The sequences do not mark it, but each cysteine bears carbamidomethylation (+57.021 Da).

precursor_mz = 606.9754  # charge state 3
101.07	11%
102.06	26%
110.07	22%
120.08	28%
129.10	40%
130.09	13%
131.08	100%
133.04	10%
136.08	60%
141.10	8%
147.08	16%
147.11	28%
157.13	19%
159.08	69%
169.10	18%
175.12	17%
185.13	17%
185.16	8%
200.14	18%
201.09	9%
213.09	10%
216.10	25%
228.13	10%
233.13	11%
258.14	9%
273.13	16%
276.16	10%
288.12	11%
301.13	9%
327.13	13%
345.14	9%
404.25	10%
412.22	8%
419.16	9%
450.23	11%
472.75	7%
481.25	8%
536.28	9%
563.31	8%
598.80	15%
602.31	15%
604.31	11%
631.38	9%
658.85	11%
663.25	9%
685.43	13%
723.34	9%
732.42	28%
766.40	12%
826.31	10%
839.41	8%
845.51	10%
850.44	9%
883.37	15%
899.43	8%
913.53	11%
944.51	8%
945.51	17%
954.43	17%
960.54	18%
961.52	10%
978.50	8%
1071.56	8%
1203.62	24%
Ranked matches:
1) SAETNIDQDITNLKEK - high, 99%
Modifications: none
Molecular formula: C75H127N21O31
Monoisotopic mass: 1817.9007 Da
Error: +2.0 ppm
Explained intensity: 48%
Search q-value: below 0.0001
Protein match: Dystonin (Dst, Q91ZU6)
Location: 6382-6397
Order taken from the database: S1-A2, T4-N5, D7-Q8, N12-L13
Assignments:
101.07	11% = imm. Q
102.06	26% = imm. E
110.07	22% = ?
120.08	28% = ?
129.10	40% = y1-H2O
130.09	13% = y1-NH3
131.08	100% = a2
133.04	10% = ?
136.08	60% = ?
141.10	8% = ?
147.08	16% = ?
147.11	28% = y1
157.13	19% = ?
159.08	69% = b2
169.10	18% = ?
175.12	17% = ?
185.13	17% = ?
185.16	8% = ?
200.14	18% = ?
201.09	9% = ?
213.09	10% = ?
216.10	25% = ?
228.13	10% = ?
233.13	11% = ?
258.14	9% = y2-H2O
273.13	16% = ?
276.16	10% = y2
288.12	11% = b3
301.13	9% = ?
327.13	13% = internal ETN-H2O
345.14	9% = internal ETN
404.25	10% = y3
412.22	8% = ?
419.16	9% = ?
450.23	11% = ?
472.75	7% = ?
481.25	8% = ?
536.28	9% = y9-NH3 2+
563.31	8% = ?
598.80	15% = ?
602.31	15% = y10 2+
604.31	11% = ?
631.38	9% = y5
658.85	11% = y11 2+
663.25	9% = ?
685.43	13% = ?
723.34	9% = ?
732.42	28% = y6
766.40	12% = y13 2+
826.31	10% = ?
839.41	8% = ?
845.51	10% = y7
850.44	9% = ?
883.37	15% = ?
899.43	8% = ?
913.53	11% = ?
944.51	8% = ?
945.51	17% = ?
954.43	17% = ?
960.54	18% = y8
961.52	10% = y8 13C
978.50	8% = ?
1071.56	8% = y9-NH3
1203.62	24% = y10
Likely co-fragmented peptide: HSYSGMYLCCLSTSR [z=3] - y1 175.12, y4 450.23, y5 563.31, b6 663.25, y6 723.34, b7 826.31, y7 883.37

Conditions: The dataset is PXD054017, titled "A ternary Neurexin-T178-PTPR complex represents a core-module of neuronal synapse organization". Species in the dataset: Mus musculus and Rattus norvegicus. Sample conditions: material: brain membrane fraction; treatment: none (input membranes); method: Q Exactive HF-X, HCD top25. The peptides result from digestion with trypsin. Fragmentation mode: HCD.